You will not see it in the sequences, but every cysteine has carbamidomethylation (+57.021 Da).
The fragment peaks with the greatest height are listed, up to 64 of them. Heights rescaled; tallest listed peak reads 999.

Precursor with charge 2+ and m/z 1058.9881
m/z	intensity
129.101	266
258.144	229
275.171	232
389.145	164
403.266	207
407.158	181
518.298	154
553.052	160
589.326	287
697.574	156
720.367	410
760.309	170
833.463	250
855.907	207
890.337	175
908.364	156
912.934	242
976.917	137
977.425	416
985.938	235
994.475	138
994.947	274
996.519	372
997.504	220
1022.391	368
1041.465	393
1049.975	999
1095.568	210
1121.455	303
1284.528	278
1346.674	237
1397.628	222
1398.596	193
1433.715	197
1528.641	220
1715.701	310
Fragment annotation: 275.17 y2 +QK, 403.27 y3 +K, 518.30 y4 +D, 589.33 y5 +A, 720.37 y6 +M, 833.46 y7 +I, 996.52 y8 +Y, 1095.57 y9 +V, 1346.67 y11 +HN, 1433.72 y12 +S, 855.91 y14 2+ +YN, 912.93 y15 2+ +N, 994.48 y16 2+ +Y, 407.16 b3 +EYN, 908.36 b7, 1022.39 b8 +N, 1121.46 b9 +V, 1284.53 b10 +Y, 1397.63 b11 +I, 1528.64 b12 +M, 985.94 b16 2+, 129.10 y1-H2O, 258.14 y2-NH3, 389.15 b3-H2O, 890.34 b7-H2O, 976.92 b16-H2O 2+, 977.43 b16-NH3 2+, 1049.98 prec-H2O 2+
Interpretation: EYNYNSHNVYIMADKQK
Confidence: very high, 99%
Alternatives: none found
Modifications: none | Chemical formula: C93H137N25O30S | Mass error: -3.2 ppm | Protein's organism: Aequorea victoria | Observed mass: 2115.962 Da | Residues the ladder does not order: Y4-N5

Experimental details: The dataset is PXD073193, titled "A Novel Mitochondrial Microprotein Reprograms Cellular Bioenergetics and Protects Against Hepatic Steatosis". Source species: Homo sapiens. Immunoprecipitated proteins from gel bands, reduced, alkylated, in-gel trypsin digestion; nanoLC C18 73-min gradient; Orbitrap Exploris 480 with FAIMS (CV -45/-65), data-dependent acquisition. Conditions of this sample: extract: immunoprecipitate, in-gel tryptic digest. Protease used: trypsin. Instrument: Orbitrap Exploris 480 (fragmentation by HCD).